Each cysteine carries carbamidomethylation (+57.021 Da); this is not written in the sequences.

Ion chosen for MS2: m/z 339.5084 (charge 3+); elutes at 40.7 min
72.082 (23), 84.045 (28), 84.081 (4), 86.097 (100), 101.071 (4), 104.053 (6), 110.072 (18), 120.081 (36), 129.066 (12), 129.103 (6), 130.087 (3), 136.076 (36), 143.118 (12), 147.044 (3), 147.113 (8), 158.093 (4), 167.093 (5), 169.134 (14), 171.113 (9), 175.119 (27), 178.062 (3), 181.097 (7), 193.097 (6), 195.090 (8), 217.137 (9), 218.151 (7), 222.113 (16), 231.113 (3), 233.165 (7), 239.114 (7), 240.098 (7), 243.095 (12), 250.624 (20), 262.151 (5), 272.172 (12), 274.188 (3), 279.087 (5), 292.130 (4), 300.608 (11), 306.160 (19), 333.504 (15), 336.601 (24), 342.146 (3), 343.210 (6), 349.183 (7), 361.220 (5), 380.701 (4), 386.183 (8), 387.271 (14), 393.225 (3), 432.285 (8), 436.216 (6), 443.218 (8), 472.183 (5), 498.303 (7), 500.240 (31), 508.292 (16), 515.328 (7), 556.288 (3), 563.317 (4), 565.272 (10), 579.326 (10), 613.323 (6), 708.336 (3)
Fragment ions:
- 175.119: y1 +R
- 306.160: y2 +M
- 443.218: y3 +H
- 222.113: y3^2
- 500.240: y4 +G
- 250.624: y4^2
- 613.323: y5 +L
- 380.701: y6^2 +F
- 158.093: y1-NH3
- 436.216: y7-NH3^2
- 239.114: b2-H2O
- 240.098: b2-NH3
- 386.183: b3-H2O
- 556.288: b5-H2O
- 101.071: a1
- 333.504: precursor-H2O^3
- 143.118: internal LG-CO
- 167.093: internal GH-CO
- 171.113: internal LG
- 195.090: internal GH
- 84.045: Imm-Q-NH3
- 86.097: Imm-L/I
- 104.053: Imm-M
- 110.072: Imm-H
- 120.081: Imm-F
Leading candidate: QQFLGHMR (99%)
PTMs: none | Elemental formula: C44H69N15O11S | Precursor mass error: +1.2 ppm | Explained intensity: 55% | Backbone bonds with an ion: 6 of 7 | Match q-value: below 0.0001 | Taxon: Mus musculus

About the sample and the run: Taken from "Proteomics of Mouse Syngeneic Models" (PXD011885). Organism(s): Mus musculus. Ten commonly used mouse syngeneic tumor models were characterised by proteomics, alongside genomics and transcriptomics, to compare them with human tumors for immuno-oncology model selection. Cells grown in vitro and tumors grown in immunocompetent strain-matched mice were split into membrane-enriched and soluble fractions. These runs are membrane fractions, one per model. Sample details: strain: MC38; tumor type: colorectal cancer; extract: membrane-enriched fraction. The digest was prepared with trypsin. Measured on Q Exactive (HCD).